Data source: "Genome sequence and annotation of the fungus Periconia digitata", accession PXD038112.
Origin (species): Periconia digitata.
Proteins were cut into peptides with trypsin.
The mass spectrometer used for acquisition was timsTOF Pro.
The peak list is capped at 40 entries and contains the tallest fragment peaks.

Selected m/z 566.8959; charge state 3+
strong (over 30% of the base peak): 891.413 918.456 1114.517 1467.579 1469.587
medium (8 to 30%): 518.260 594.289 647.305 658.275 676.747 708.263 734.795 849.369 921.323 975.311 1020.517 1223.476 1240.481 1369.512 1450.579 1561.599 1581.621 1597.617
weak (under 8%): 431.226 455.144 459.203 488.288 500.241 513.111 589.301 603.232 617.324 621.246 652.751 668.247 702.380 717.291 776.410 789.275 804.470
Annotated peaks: nothing assigned
ID: no reliable match
Neutral mass: 1697.666 Da